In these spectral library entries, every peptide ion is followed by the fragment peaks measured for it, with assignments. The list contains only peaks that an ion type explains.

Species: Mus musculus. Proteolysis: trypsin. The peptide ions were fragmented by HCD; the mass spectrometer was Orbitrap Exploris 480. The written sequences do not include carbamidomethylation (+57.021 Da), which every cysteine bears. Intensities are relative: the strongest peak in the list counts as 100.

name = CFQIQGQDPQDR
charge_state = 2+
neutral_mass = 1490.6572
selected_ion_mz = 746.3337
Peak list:
Masse 120.081, Int. 5 "immonium F"
Masse 133.043, Int. 8 "a1"
Masse 175.119, Int. 23 "y1"
Masse 214.155, Int. 5 "internal-QI-CO"
Masse 226.119, Int. 3 "internal-PQ"
Masse 242.149, Int. 5 "internal-QI"
Masse 276.134, Int. 5 "internal-FQ"
Masse 280.111, Int. 49 "a2"
Masse 290.098, Int. 2 "b2-H2O"
Masse 290.147, Int. 3 "y2"
Masse 308.106, Int. 28 "b2"
Masse 408.171, Int. 2 "a3"
Masse 418.151, Int. 4 "b3-H2O"
Masse 419.140, Int. 7 "b3-NH3"
Masse 429.175, Int. 2 "internal-QGQD"
Masse 436.164, Int. 62 "b3"
Masse 498.227, Int. 7 "y4-NH3"
Masse 515.257, Int. 100 "y4"
Masse 521.257, Int. 4 "a4"
Masse 532.220, Int. 2 "b4-NH3"
Masse 549.248, Int. 7 "b4"
Masse 583.783, Int. 3 "y10-H2O 2+"
Masse 613.254, Int. 3 "y5-NH3"
Masse 630.283, Int. 9 "y5"
Masse 758.342, Int. 4 "y6"
Masse 798.334, Int. 3 "y7-NH3"
Masse 815.363, Int. 47 "y7"
Masse 925.407, Int. 7 "y8-H2O"
Masse 926.397, Int. 17 "y8-NH3"
Masse 943.422, Int. 41 "y8"
Masse 1056.505, Int. 33 "y9"
Masse 1167.543, Int. 9 "y10-NH3"
Masse 1184.564, Int. 14 "y10"
$$$$
P(correct): 0.99

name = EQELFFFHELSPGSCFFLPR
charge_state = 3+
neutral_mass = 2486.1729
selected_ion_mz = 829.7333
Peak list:
Masse 110.071, Int. 45 "immonium H"
Masse 120.081, Int. 52 "immonium F"
Masse 155.081, Int. 11 "internal-PG"
Masse 175.119, Int. 13 "y1"
Masse 240.098, Int. 79 "b2-H2O"
Masse 241.082, Int. 12 "b2-NH3"
Masse 255.144, Int. 12 "y2-NH3"
Masse 258.109, Int. 20 "b2"
Masse 267.109, Int. 21 "internal-HE"
Masse 272.172, Int. 32 "y2"
Masse 285.133, Int. 15 "internal-FH"
Masse 369.139, Int. 67 "b3-H2O"
Masse 385.256, Int. 16 "y3"
Masse 390.202, Int. 11 "internal-ELF"
Masse 414.177, Int. 19 "internal-FHE"
Masse 432.202, Int. 14 "internal-FFH"
Masse 482.224, Int. 24 "b4-H2O"
Masse 532.329, Int. 28 "y4"
Masse 540.768, Int. 37 "y9 2+"
Masse 561.243, Int. 16 "internal-FFHE"
Masse 629.295, Int. 11 "b5-H2O"
Masse 679.396, Int. 27 "y5"
Masse 839.423, Int. 19 "y6"
Masse 926.453, Int. 18 "y7"
Masse 983.476, Int. 40 "y8"
Masse 1080.529, Int. 100 "y9"
Masse 1167.561, Int. 55 "y10"
Masse 1280.643, Int. 33 "y11"
Masse 1409.691, Int. 27 "y12"
$$$$
P(correct): 0.99

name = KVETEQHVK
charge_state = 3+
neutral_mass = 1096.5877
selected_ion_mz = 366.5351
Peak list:
Masse 110.071, Int. 68 "immonium H"
Masse 129.102, Int. 100 "y1-H2O"
Masse 130.087, Int. 22 "y1-NH3"
Masse 147.112, Int. 35 "y1"
Masse 246.182, Int. 17 "y2"
Masse 311.671, Int. 7 "y5-H2O 2+"
Masse 371.197, Int. 7 "y6 2+"
Masse 383.241, Int. 14 "y3"
Masse 418.204, Int. 9 "b7-NH3 2+"
Masse 426.715, Int. 10 "b7 2+"
Masse 427.206, Int. 7 "y7-NH3 2+"
Masse 587.294, Int. 7 "b5"
Masse 741.391, Int. 21 "y6"
Masse 870.435, Int. 12 "y7"
$$$$
P(correct): 0.99

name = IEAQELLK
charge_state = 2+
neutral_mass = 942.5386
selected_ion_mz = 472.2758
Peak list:
Masse 129.102, Int. 51 "y1-H2O"
Masse 130.086, Int. 27 "y1-NH3"
Masse 147.113, Int. 51 "y1"
Masse 215.139, Int. 91 "a2"
Masse 243.133, Int. 49 "b2"
Masse 260.197, Int. 23 "y2"
Masse 311.137, Int. 34 "internal-EAQ-H2O"
Masse 329.145, Int. 48 "internal-EAQ"
Masse 371.192, Int. 13 "internal-QEL"
Masse 373.281, Int. 22 "y3"
Masse 424.221, Int. 11 "b4-H2O"
Masse 425.198, Int. 7 "b4-NH3"
Masse 442.229, Int. 30 "b4"
Masse 458.187, Int. 21 "internal-EAQE"
Masse 502.323, Int. 18 "y4"
Masse 571.273, Int. 14 "b5"
Masse 613.356, Int. 10 "y5-NH3"
Masse 630.382, Int. 11 "y5"
Masse 701.419, Int. 100 "y6"
Masse 812.453, Int. 14 "y7-H2O"
Masse 830.461, Int. 80 "y7"
$$$$
P(correct): 0.99